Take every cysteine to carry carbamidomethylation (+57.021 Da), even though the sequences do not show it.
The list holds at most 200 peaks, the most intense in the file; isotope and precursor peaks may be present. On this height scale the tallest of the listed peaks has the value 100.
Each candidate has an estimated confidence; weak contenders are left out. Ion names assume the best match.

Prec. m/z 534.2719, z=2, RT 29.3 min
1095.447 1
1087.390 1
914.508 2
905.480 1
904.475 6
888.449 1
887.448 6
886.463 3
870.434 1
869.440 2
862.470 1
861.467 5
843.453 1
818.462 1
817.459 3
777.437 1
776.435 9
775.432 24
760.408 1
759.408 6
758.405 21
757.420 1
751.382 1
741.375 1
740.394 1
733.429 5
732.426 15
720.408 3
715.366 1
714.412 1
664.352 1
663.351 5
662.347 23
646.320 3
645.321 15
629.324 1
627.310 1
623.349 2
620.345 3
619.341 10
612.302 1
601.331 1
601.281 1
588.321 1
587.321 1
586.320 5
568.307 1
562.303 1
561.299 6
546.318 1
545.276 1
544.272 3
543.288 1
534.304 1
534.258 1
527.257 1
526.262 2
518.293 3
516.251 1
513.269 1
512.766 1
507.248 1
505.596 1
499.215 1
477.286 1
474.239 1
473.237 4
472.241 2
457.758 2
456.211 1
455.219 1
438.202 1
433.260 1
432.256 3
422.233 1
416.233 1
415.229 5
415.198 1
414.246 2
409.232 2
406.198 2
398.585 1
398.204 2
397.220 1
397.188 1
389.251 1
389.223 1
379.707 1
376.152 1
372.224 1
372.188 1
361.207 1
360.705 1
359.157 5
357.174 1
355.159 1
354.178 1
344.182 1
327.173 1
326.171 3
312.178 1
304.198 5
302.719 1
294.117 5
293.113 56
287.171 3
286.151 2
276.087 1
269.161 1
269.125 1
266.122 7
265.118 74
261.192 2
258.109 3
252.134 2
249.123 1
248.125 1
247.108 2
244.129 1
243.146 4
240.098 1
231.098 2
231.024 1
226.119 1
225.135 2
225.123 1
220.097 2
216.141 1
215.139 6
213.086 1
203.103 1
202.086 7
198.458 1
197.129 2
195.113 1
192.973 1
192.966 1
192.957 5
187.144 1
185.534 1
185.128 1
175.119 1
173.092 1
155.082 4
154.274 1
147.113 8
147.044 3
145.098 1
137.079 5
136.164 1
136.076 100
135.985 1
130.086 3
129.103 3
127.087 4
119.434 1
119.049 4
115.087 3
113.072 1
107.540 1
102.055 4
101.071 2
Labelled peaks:
* 136.076 = Y immonium
* 265.118 = a2
* 293.113 = b2
* 775.432 = y6
* 662.347 = y5
* 758.405 = y6-NH3
* 645.321 = y5-NH3
* 776.435 = y6 isotope
* 147.113 = y1
* 266.122 = a2 isotope
* 759.408 = y6-NH3 isotope
* 215.139 = int. IT
* 887.448 = y7-NH3
* 904.475 = y7
* 561.299 = y4
* 663.351 = y5 isotope
* 294.117 = b2 isotope
* 137.079 = Y immonium isotope
* 415.229 = y3-NH3
* 102.055 = E immonium
* 129.103 = y1-H2O
* 130.086 = y1-NH3
* 432.256 = y3
* 646.320 = y5-NH3 isotope
* 544.272 = y4-NH3
* 326.171 = int. EIT-H2O
* 886.463 = y7-H2O
* 231.098 = int. TE
* 197.129 = int. IT-H2O
* 286.151 = int. Q(+0.98)R
* 414.246 = y3-H2O
* 406.198 = b3
* 888.449 = y7-NH3 isotope
* 905.480 = y7 isotope
* 543.288 = y4-H2O
* 187.144 = int. IT-CO
* 757.420 = y6-H2O
* 777.437 = y6 2nd isotope
* 344.182 = int. EIT
* 562.303 = y4 isotope
* 416.233 = y3-NH3 isotope
* 760.408 = y6-NH3 2nd isotope
* 545.276 = y4-NH3 isotope
* 433.260 = y3 isotope
* 664.352 = y5 2nd isotope
* 379.707 = y6-NH3^2
* 203.103 = int. TE-CO
* 327.173 = int. EIT-H2O isotope
* 507.248 = b4
* 216.141 = int. IT isotope
* 213.086 = int. TE-H2O
Sequence: YEITEQ(+0.98)RK
Confidence in the match: 80%
Alternative assignments: YEITEQR(+0.98)K (confidence 15%)
Protein: Large ribosomal subunit protein eL6 (RPL6, Q02878) | Residues: 240-247 | Taxon: Homo sapiens

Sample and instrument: The sample was prepared from Homo sapiens. Sample conditions: material: saliva; clinical group: healthy; fraction: 3. enzyme=trypsin. Fragmented using HCD.